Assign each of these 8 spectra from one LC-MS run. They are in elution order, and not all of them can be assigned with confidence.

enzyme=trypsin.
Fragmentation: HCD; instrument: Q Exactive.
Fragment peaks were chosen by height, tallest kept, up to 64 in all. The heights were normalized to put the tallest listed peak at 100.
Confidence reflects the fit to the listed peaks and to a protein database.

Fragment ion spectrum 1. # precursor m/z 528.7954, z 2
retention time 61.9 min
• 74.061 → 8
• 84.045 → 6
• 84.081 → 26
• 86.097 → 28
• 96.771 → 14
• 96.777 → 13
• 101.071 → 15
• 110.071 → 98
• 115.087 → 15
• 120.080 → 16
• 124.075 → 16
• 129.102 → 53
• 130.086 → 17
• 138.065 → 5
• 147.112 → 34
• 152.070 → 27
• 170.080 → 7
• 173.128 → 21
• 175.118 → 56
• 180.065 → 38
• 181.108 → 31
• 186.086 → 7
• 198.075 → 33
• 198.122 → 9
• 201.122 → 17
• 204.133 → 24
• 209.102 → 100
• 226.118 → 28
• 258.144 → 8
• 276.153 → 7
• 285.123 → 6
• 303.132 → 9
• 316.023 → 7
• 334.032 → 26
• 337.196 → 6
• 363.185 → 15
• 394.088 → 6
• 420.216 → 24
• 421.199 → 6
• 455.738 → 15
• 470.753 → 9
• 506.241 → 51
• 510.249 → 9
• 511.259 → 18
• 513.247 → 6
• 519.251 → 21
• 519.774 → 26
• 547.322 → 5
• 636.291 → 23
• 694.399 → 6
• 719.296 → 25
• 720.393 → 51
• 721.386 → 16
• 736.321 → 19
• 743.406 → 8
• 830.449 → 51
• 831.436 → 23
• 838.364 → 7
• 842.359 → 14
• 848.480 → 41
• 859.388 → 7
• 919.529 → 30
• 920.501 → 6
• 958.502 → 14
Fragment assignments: E-H2O immonium 84.05 | K-NH3 immonium 84.08 | L/I immonium 86.10 | H immonium 110.07 | F immonium 120.08 | y1-H2O+ 129.10 | y1-NH3+ 130.09 | y1+ 147.11 | a2+ 181.11 | b2+ 209.10 | y2-H2O+ 258.14 | y2+ 276.15 | b3+ 337.20 | y3+ 363.19 | b8++ 455.74 | y4+ 510.25 | b5+ 547.32 | b6+ 694.40 | y6+ 720.39 | y7+ 848.48 | y8+ 919.53
Leading candidate: HAKPLFSEK, high

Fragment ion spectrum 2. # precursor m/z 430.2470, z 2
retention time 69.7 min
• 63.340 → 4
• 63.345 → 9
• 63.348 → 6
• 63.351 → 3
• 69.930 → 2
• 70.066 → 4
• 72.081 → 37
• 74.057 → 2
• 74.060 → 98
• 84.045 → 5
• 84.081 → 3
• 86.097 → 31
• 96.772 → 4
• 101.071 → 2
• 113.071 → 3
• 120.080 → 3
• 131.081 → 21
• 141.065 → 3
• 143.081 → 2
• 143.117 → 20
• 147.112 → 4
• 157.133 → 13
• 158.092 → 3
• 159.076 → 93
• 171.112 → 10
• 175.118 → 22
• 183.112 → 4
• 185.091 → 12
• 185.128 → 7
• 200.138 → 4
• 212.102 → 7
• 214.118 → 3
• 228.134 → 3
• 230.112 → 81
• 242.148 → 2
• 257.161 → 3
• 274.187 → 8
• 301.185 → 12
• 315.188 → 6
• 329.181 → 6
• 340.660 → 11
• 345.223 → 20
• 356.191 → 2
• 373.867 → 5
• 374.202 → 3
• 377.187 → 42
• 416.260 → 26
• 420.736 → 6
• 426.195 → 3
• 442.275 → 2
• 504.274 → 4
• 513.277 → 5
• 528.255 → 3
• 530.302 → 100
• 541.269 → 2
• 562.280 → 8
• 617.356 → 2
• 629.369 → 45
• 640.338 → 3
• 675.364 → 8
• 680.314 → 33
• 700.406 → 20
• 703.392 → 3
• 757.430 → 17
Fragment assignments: V immonium 72.08 | T immonium 74.06 | Q-NH3 immonium 84.05 | a1+ 101.07 | y1-NH3+ 158.09 | y1+ 175.12 | a2+ 200.14 | b2+ 228.13 | int. AAV 242.15 | y2-NH3+ 257.16 | y2+ 274.19 | a3+ 301.19 | b3+ 329.18 | y3+ 345.22 | int. NAAV 356.19 | y4+ 416.26 | p-H2O++ 420.74 | b4-NH3+ 426.20 | y5-NH3+ 513.28 | y5+ 530.30
Leading candidate: QVTNAAVR via the M+1 peak, fairly high

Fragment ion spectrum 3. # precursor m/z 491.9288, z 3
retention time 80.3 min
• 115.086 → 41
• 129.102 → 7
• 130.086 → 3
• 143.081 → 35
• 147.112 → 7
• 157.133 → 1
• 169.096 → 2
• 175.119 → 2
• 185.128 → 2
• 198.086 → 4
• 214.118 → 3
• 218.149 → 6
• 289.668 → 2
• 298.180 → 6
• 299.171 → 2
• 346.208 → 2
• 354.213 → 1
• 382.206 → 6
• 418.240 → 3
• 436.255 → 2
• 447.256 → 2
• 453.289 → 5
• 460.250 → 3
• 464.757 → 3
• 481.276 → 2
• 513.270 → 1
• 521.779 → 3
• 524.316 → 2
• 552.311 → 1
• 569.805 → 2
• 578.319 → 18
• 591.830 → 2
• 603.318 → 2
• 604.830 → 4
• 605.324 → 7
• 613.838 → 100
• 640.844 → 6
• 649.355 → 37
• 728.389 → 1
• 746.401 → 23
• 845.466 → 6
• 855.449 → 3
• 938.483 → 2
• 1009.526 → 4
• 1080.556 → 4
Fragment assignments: no assignments
Leading candidate: unassigned

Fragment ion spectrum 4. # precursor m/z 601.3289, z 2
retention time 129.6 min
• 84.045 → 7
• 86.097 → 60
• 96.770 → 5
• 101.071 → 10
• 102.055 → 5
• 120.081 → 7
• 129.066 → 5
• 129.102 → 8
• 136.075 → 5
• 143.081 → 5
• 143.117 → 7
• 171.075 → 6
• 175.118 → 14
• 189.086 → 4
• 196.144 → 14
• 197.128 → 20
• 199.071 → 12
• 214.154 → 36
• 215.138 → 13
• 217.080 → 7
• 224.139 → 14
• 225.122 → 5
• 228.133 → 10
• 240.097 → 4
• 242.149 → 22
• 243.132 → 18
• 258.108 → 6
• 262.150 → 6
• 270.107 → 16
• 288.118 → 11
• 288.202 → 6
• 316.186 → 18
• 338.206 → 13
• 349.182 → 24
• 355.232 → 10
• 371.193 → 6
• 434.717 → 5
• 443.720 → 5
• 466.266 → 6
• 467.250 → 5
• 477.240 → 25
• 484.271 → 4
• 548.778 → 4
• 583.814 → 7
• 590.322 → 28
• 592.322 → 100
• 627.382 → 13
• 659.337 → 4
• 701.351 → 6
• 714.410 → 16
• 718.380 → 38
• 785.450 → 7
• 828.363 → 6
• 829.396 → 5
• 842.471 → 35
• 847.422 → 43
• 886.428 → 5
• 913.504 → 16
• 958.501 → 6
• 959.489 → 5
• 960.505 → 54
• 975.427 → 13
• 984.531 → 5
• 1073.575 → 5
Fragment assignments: E-H2O immonium 84.05 | L/I immonium 86.10 | a1+ 101.07 | E immonium 102.06 | y1+ 175.12 | a2+ 214.15 | b2-H2O+ 224.14 | b2-NH3+ 225.12 | int. QE-H2O 240.10 | b2+ 242.15 | int. QE 258.11 | b5++ 371.19 | b3-H2O+ 466.27 | b3-NH3+ 467.25 | b3+ 484.27 | y5+ 590.32 | p-H2O++ 592.32 | y6-NH3+ 701.35 | y6+ 718.38 | y7+ 960.51
Leading candidate: QLK[+114.0317]QEGKTR, fairly high

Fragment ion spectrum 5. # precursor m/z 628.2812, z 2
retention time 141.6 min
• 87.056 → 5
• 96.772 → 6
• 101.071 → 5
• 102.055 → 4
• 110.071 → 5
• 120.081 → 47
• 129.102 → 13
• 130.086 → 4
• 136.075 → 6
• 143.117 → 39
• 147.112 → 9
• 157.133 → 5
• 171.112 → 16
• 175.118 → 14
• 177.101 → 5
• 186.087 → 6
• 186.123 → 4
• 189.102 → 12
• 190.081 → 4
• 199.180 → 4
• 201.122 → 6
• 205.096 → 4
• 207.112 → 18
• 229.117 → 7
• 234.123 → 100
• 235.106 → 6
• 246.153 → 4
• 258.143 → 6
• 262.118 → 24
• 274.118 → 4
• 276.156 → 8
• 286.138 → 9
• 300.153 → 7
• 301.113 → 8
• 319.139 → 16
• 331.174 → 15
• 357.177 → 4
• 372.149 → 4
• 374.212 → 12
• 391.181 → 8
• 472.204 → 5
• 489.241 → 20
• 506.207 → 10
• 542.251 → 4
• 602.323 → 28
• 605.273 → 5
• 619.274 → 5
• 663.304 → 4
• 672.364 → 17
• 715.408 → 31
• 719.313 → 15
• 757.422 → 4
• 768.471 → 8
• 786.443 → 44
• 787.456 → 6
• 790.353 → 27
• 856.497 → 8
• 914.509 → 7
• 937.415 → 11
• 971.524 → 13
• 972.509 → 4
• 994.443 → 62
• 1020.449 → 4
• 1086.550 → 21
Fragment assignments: a1+ 87.06 | E immonium 102.06 | F immonium 120.08 | y1-H2O+ 129.10 | y1-NH3+ 130.09 | y1+ 147.11 | int. FG-CO 177.10 | int. AN 186.09 | int. FG 205.10 | a2+ 234.12 | y2-H2O+ 258.14 | b2+ 262.12 | y2+ 276.16 | b3+ 319.14 | y3+ 391.18 | y4+ 506.21 | y5+ 605.27 | p-H2O++ 619.27 | y6+ 719.31 | y7+ 790.35 | y8+ 937.42 | y9+ 994.44
Leading candidate: [+57.0215]-GFGFANVDDEK, medium

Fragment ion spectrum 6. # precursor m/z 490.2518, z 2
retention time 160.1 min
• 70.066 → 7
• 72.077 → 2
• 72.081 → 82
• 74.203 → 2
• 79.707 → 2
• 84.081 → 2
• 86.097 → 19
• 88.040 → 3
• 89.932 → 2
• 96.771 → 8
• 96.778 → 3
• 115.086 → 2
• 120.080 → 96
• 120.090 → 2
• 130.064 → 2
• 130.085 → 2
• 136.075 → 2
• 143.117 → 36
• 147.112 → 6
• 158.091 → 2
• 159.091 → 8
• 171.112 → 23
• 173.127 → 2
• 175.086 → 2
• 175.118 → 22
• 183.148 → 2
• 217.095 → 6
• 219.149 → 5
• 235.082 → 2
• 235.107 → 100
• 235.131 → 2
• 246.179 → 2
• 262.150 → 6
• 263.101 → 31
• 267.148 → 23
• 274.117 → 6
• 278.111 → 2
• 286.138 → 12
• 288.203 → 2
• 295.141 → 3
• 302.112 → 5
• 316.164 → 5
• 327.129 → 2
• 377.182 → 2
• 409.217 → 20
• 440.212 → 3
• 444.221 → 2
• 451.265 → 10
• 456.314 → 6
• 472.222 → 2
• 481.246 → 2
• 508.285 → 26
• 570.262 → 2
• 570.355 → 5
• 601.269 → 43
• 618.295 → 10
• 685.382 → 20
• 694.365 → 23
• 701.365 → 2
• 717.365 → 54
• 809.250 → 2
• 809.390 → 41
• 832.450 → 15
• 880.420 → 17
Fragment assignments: V immonium 72.08 | D immonium 88.04 | F immonium 120.08 | a2+ 143.12 | y1-NH3+ 158.09 | W immonium 159.09 | b2+ 171.11 | y1+ 175.12 | int. FS-H2O 217.10 | int. FS 235.11 | y2+ 262.15 | int. DW-CO 274.12 | b3+ 286.14 | int. DW 302.11 | y3+ 409.22 | p-H2O++ 481.25 | y4+ 508.29 | y5+ 694.37 | y6+ 809.39 | y7+ 880.42
Leading candidate: VADWVFSR, high

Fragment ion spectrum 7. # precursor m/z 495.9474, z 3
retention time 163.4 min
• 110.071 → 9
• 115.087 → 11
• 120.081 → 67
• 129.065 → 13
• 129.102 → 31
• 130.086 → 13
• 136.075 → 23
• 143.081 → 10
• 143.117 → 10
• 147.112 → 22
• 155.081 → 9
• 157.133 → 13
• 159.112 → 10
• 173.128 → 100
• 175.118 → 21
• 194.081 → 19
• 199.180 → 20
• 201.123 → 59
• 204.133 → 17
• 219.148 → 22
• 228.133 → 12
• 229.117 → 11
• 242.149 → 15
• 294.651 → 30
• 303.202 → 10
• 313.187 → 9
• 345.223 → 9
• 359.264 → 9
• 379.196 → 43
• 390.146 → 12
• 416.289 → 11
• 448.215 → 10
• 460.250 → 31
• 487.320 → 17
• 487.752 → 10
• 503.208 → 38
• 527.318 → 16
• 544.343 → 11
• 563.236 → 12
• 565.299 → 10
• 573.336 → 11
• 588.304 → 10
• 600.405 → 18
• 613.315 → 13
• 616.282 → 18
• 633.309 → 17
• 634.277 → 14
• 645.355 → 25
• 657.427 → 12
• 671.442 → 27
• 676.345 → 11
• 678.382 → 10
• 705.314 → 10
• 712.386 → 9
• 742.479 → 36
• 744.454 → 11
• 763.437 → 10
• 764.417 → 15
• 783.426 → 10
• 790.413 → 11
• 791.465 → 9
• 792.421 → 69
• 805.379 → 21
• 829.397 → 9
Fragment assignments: y1-H2O+ 129.10 | y1-NH3+ 130.09 | y1+ 147.11 | y3+ 359.26 | y4+ 487.32 | b4+ 503.21 | y5+ 600.41 | y6+ 671.44 | y7+ 742.48
Leading candidate: [+57.0215]-SKDDLQAAIQLVK, low / SK[+57.0215]DDLQAAIQLVK, very low

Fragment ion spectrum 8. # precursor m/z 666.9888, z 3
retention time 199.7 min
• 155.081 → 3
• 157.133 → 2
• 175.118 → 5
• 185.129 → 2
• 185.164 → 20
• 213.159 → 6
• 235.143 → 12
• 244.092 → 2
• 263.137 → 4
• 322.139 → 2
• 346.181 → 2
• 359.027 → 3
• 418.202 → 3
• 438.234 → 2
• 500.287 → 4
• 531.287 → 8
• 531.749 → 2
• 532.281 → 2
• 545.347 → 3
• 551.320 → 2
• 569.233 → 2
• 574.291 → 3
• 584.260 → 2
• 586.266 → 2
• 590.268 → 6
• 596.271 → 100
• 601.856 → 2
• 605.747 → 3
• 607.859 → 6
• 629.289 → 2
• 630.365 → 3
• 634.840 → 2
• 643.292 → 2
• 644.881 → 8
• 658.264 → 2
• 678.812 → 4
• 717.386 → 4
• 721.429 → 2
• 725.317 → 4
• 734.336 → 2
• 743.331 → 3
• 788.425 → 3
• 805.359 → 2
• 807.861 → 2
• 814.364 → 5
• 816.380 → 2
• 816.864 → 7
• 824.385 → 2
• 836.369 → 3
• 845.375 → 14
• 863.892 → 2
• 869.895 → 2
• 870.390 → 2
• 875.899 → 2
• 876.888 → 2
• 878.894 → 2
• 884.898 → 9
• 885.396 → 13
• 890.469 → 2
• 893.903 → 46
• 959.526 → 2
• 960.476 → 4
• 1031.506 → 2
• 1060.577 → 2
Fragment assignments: no assignments
Leading candidate: no confident match